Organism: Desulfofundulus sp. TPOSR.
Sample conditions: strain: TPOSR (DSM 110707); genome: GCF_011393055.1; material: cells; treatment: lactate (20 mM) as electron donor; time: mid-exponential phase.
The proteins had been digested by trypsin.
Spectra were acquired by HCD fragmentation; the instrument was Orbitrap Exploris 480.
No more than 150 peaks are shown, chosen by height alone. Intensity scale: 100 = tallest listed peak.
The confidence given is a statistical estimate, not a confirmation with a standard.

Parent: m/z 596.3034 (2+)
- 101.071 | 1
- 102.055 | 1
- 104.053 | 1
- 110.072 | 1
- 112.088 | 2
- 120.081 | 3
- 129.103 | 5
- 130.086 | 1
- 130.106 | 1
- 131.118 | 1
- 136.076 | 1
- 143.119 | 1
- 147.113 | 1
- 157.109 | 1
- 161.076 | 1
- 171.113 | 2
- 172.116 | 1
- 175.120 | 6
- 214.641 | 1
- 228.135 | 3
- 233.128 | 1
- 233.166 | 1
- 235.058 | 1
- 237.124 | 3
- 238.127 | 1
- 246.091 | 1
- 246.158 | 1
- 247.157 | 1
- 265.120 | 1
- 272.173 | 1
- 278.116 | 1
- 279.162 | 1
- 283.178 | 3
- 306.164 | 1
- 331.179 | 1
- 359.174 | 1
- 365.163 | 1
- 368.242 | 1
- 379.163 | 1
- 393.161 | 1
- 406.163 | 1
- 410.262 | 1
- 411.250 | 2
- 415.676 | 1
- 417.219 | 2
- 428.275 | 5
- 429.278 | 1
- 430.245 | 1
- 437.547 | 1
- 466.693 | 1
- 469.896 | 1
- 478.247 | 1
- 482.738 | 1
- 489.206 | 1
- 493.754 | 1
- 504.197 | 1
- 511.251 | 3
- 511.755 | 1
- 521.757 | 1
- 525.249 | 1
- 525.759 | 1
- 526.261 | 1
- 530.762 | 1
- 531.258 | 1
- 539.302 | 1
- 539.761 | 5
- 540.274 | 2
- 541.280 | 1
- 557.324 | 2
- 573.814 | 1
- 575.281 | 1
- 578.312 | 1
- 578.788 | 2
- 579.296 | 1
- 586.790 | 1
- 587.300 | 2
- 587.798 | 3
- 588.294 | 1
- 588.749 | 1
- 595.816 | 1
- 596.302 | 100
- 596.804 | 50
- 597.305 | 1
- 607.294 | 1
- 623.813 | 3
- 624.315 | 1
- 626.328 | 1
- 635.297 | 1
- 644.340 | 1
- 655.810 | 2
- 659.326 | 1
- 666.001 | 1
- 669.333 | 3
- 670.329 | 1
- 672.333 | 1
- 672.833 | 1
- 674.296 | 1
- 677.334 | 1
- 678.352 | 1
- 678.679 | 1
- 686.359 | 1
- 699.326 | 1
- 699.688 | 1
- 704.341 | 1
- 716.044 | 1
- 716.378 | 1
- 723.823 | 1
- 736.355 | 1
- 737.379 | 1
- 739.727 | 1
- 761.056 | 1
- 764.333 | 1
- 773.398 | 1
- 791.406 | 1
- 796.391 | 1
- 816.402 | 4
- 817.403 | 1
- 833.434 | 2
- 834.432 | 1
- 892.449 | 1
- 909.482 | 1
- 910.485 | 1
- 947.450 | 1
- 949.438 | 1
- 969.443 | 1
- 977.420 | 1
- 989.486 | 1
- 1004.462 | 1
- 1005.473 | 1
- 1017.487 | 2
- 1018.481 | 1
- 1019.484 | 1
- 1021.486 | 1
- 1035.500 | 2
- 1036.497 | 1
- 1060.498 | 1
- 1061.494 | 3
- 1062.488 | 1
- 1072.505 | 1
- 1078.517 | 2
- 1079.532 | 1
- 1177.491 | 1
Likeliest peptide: LGGMFEEPRR (99%)
Matched intensity: 78%; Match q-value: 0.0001; Source protein: Fe-S oxidoreductase (SAMN02745219_00785, A0A1M6CWW4); Residues: 357-366
Fragment annotation:
imm. E	102.055
imm. M	104.053
imm. R-NH3	112.088
imm. F	120.081
a2	143.119
y1-H2O	157.109
b2	171.113
b2 iso1	172.116
y1	175.120
b3	228.135
internal GGM	246.091
a4	331.179
b4	359.174
internal GGMF	393.161
internal FEE	406.163
y3-H2O	410.262
y3-NH3	411.250
y6++	417.219
y3	428.275
y3 iso1	429.278
y7++	482.738
y8++	511.251
y8++ iso1	511.755
y9-H2O++	530.762
y4-H2O	539.302
y9++	539.761
y4	557.324
parent-H2O++	587.300
parent-H2O++ iso1	587.798
parent-H2O++ iso2	588.294
parent++	596.302
parent++ iso1	596.804
parent++ iso2	597.305
y5-NH3	669.333
y5	686.359
b7	764.333
y6-NH3	816.402
y6-NH3 iso1	817.403
y6	833.434
y6 iso1	834.432
y7-NH3	947.450
a9	989.486
y8-NH3	1004.462
y8-NH3 iso1	1005.473
b9	1017.487
b9 iso1	1018.481
b9 iso2	1019.484
y8	1021.486
y9-H2O	1060.498
y9-NH3	1061.494
y9-NH3 iso1	1062.488
y9	1078.517